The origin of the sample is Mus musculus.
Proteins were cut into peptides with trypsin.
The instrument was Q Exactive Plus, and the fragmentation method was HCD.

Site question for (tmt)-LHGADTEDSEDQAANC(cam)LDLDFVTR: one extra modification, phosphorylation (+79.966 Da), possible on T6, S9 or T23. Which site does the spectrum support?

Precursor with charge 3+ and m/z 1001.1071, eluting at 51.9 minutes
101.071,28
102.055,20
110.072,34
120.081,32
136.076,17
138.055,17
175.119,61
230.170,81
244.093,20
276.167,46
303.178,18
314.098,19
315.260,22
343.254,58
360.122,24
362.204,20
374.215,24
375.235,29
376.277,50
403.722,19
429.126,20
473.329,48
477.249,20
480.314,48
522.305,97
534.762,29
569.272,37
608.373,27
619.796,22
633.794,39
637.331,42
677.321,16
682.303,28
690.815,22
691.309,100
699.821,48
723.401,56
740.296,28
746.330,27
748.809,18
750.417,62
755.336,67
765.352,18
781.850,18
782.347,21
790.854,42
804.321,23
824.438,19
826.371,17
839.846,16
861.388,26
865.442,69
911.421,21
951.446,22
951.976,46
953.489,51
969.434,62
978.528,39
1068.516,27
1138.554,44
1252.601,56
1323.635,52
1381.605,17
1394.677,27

The evidence from b8++ at 534.762, b7+ at 953.489 and b8+ at 1068.516 fits S9 and not T6. Compatible with y4+ at 522.305, y6+ at 750.417 and y7+ at 865.442: S9. Not compatible: T23. Site assignment: S9 ((tmt)-LHGADTEDS(ph)EDQAANC(cam)LDLDFVTR).

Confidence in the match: 0.99
Peak labels: 101.071 [immonium Q]; 102.055 [immonium E]; 110.072 [immonium H]; 120.081 [immonium F]; 175.119 [y1+]; 230.170 [intact tag]; 244.093 [internal DQ]; 276.167 [y2+]; 315.260 [a1+]; 343.254 [b1+]; 362.204 [b5++]; 375.235 [y3+]; 403.722 [b6-H2O++]; 477.249 [b7++]; 480.314 [b2+]; 522.305 [y4+]; 534.762 [b8++]; 569.272 [b9-H3PO4++]; 608.373 [b4+]; 633.794 [b10-H3PO4++]; 637.331 [y5+]; 691.309 [b11-H3PO4++]; 723.401 [b5+]; 740.296 [b11++]; 750.417 [y6+]; 755.336 [b12-H3PO4++]; 790.854 [b13-H3PO4++]; 804.321 [b12++]; 826.371 [b14-H3PO4++]; 839.846 [b13++]; 865.442 [y7+]; 953.489 [b7+]; 978.528 [y8+]; 1068.516 [b8+]; 1138.554 [y9+]; 1252.601 [y10+]; 1323.635 [y11+]; 1381.605 [b11-H3PO4+]; 1394.677 [y12+]